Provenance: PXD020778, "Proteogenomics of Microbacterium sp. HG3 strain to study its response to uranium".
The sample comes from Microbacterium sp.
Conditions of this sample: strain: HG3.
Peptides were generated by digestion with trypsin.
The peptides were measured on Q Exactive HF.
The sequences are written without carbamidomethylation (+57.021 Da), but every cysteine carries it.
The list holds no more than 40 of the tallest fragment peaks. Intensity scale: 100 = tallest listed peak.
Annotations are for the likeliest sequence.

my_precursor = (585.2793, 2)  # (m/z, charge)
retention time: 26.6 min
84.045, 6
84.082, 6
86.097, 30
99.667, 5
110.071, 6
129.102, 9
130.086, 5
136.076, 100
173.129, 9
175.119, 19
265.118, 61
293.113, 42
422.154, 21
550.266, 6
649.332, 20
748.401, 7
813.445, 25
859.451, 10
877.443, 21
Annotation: [(84.045, "imm(E-H2O)"), (136.076, "imm(Y)"), (175.119, "y1"), (265.118, "a2"), (293.113, "b2"), (422.154, "b3"), (550.266, "y4"), (649.332, "y5"), (748.401, "y6"), (813.445, "y7-CH4SO"), (877.443, "y7")]
Interpretation: YEEVVEM(ox)VR (confidence 0.99)
Mods: oxidation on M7 | Calculated monoisotopic mass: 1168.5434 Da | Matched intensity: 80% | Cleavages seen: 5 of 8 | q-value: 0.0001 | Observed mass: 1168.544 Da